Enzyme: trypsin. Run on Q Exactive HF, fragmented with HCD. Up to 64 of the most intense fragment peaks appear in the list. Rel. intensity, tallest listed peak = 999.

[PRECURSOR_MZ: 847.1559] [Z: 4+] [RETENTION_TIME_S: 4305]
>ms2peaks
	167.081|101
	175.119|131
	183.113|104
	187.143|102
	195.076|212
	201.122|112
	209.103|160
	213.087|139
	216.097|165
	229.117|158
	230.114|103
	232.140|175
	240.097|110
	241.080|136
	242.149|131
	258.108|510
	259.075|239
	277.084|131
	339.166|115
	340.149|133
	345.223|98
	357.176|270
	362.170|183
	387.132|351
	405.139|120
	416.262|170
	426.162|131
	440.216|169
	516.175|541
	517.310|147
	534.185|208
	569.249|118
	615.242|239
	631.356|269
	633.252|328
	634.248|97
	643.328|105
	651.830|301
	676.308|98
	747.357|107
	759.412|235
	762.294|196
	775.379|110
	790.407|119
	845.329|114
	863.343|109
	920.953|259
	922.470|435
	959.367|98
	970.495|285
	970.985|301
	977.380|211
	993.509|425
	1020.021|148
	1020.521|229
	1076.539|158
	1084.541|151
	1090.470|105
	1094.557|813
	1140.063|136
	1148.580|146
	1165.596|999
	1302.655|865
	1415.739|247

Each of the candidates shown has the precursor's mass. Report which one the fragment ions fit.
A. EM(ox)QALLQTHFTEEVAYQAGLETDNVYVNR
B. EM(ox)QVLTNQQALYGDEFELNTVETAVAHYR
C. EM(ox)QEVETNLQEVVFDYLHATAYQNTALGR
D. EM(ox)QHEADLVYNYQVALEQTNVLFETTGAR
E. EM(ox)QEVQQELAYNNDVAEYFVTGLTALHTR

Selected: C, EM(ox)QEVETNLQEVVFDYLHATAYQNTALGR. Number of matched b and y ions: 5 for A, 3 for B, 27 for C, 4 for D and 5 for E.

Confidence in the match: confident, 99%
Peak assignments: 175.119 y1, 232.140 y2, 345.223 y3, 416.262 y4, 517.310 y5, 631.356 y6, 759.412 y7, 922.470 y8, 993.509 y9, 1094.557 y10, 1165.596 y11, 1302.655 y12, 651.830 y12++, 1415.739 y13, 920.953 y16++, 970.495 y17++, 1020.021 y18++, 1084.541 y19++, 1148.580 y20++, 277.084 b2, 405.139 b3, 534.185 b4, 633.252 b5, 762.294 b6, 863.343 b7, 977.380 b8, 1090.470 b9, 1076.539 y10-H2O, 1140.063 y20-NH3++, 213.087 b2-CH4SO, 259.075 b2-H2O, 387.132 b3-H2O, 516.175 b4-H2O, 615.242 b5-H2O, 845.329 b7-H2O, 959.367 b8-H2O, 201.122 internal-EV-CO, 209.103 internal-HA, 216.097 internal-TN, 229.117 internal-EV, 230.114 internal-QE-CO, 240.097 internal-QE-H2O, 242.149 internal-LQ, 258.108 internal-QE, 339.166 internal-QEV-H2O, 357.176 internal-QEV, 362.170 internal-VFD, 426.162 internal-FDY, 1020.521 y18++ iso1